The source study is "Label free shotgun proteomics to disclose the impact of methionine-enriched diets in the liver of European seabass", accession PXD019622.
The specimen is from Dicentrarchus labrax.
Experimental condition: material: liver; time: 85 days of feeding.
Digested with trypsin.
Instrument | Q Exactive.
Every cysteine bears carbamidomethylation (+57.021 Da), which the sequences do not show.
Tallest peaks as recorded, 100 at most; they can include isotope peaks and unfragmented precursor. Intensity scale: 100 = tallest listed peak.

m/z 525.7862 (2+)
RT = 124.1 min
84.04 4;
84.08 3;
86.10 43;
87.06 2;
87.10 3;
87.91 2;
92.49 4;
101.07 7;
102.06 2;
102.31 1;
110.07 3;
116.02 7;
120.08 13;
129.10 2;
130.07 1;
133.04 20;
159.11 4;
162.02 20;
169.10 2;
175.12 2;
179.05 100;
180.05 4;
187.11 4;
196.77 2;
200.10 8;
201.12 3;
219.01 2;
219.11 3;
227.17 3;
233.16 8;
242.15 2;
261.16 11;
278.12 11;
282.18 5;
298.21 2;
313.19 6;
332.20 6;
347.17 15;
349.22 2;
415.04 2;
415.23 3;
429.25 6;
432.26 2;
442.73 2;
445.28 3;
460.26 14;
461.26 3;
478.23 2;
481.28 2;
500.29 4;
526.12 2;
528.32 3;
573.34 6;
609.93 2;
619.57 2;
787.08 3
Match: IFAQIISVC [99%]
Calculated monoisotopic mass: 1049.5580 Da; Mass error: -0.1 ppm; Explained intensity: 76%; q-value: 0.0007; Termini: one end was not made by the enzyme
Fragment ions: imm. Q-NH3 (84.04) | imm. L/I (86.10) | imm. L/I M+1 (87.10) | imm. Q (101.07) | imm. F (120.08) | imm. C(cam) (133.04) | internal SV-CO (159.11) | internal SV-H2O (169.10) | y1 (179.05) | y1 M+1 (180.05) | internal SV (187.11) | internal AQ (200.10) | internal IS (201.12) | internal FA (219.11) | internal II (227.17) | a2 (233.16) | internal QI (242.15) | b2 (261.16) | y2 (278.12) | internal AQI (313.19) | b3 (332.20) | internal FAQ (347.17) | a4 (432.26) | b4 (460.26) | b4 M+1 (461.26) | y4 (478.23) | b5 (573.34)